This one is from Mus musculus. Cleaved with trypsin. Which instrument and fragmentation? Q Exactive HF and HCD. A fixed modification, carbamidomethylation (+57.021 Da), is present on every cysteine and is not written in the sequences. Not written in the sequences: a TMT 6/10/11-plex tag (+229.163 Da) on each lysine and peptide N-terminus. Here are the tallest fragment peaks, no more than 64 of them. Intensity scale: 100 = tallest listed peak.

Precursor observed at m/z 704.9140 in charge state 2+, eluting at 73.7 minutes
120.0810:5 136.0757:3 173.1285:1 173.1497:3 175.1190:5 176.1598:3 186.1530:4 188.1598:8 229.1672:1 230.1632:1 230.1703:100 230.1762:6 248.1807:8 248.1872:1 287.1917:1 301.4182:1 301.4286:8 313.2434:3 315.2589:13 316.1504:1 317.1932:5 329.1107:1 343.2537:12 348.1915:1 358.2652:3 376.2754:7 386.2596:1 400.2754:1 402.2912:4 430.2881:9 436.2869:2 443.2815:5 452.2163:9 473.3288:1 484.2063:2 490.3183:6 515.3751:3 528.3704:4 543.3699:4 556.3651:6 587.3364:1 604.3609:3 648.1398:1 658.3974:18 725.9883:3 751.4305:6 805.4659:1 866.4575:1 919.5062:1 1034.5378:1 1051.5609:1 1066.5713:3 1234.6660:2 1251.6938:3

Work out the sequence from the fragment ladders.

The precursor, m/z 704.9140 with charge state 2+, has neutral mass 1407.813 Da.

Here is the y series, read from the C-terminus and starting from water plus a proton (19.018):
y1 376.2754: +357.2576 = K(+229.16)
y2 490.3183: +114.0429 = N
y3 604.3609: +114.0426 = N
y4 751.4305: +147.0696 = F
y5 866.4575: +115.0270 = D
y7 1066.5713: +200.1138 = a gap consistent with L/I + S, or T + V
Delta mass, final y ion to intact peptide (MH+): 342.25 = L/I with the terminal +229.16

The b series goes from the N-terminus, and its starting value is a proton (1.007):
b1 343.2537: +342.2464 = L/I with the terminal +229.16
b2 430.2881: +87.0344 = S
b3 543.3699: +113.0818 = L/I
b4 658.3974: +115.0275 = D
b5 805.4659: +147.0685 = F
b6 919.5062: +114.0403 = N
MH+ less water exceeds the last b ion by 471.30, corresponding to a gap consistent with K(+229.16) + N

Peptide: ISLDFNNK | calculated mass: 1407.813 Da. Note that the steps do not separate L from I.

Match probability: 99%
Marked peaks: imm(F) (120.0810), whole tag (230.1703), a1 (315.2589), internal SLD (316.1504), b1 (343.2537), y1-18 (358.2652), y1 (376.2754), a2 (402.2912), b2 (430.2881), y2 (490.3183), a3 (515.3751), b3 (543.3699), y3-17 (587.3364), y3 (604.3609), b4 (658.3974), y4 (751.4305), b5 (805.4659), y5 (866.4575), b6 (919.5062), y7 (1066.5713)